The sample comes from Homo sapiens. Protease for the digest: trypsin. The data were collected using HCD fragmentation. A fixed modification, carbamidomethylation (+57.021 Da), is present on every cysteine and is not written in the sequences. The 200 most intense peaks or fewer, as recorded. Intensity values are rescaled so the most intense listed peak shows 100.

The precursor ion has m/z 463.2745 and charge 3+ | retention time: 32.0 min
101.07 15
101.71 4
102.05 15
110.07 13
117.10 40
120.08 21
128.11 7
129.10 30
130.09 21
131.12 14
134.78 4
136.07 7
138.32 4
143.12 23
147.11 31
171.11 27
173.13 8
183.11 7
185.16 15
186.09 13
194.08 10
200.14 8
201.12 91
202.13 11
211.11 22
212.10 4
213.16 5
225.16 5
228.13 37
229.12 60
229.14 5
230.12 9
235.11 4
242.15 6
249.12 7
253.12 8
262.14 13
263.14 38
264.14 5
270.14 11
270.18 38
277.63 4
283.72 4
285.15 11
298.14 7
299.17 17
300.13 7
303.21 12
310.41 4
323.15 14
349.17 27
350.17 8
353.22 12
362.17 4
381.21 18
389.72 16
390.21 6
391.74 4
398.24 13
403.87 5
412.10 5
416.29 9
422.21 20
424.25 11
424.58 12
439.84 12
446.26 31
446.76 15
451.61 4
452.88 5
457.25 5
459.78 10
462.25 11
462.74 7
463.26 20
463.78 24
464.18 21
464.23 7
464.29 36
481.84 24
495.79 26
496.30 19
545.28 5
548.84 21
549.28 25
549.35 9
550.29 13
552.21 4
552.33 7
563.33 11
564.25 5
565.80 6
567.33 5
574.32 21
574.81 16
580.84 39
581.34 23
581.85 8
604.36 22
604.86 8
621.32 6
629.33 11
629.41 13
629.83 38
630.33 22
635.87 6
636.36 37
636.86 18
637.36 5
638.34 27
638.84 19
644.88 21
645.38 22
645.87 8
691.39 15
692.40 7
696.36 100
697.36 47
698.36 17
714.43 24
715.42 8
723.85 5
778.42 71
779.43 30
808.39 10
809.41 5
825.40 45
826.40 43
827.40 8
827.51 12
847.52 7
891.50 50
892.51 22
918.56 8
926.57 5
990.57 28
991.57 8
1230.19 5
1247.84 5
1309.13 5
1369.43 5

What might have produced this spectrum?
VQGLVISQM(ox)LRK (very strong)

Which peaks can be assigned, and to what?
imm(Q) at 101.07; y1-H2O at 129.10; y1-NH3 at 130.09; y1 at 147.11; a2 at 200.14; b2-NH3 at 211.11; b2 at 228.13; b2 13C at 229.14; internal GLV at 270.18; b3 at 285.15; internal QGL at 299.17; y2 at 303.21; b4-NH3 at 381.21; y6^2 at 389.72; b4 at 398.24; y3 at 416.29; y7^2 at 446.26; y7^2 13C at 446.76; y8^2 at 495.79; internal QM(ox)LR at 545.28; y10-CH4SO^2 at 548.84; y10-CH4SO^2 13C at 549.35; y9^2 at 552.33; y4 at 563.33; y10^2 at 580.84; y10^2 13C at 581.34; y10^2 13C2 at 581.85; y11-H2O^2 at 635.87; y11-NH3^2 at 636.36; y11^2 at 644.88; y11^2 13C at 645.38; y11^2 13C2 at 645.87; y5 at 691.39; y6-CH4SO at 714.43; y6-CH4SO 13C at 715.42; y6 at 778.42; y6 13C at 779.43; y7-CH4SO at 827.51; y7 at 891.50; y7 13C at 892.51; y8 at 990.57; y8 13C at 991.57

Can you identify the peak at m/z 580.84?
m/z 580.84 = y10^2; the last 10 residues (GLVISQMLRK), charge 2+.

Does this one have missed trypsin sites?
1 altogether: after R11.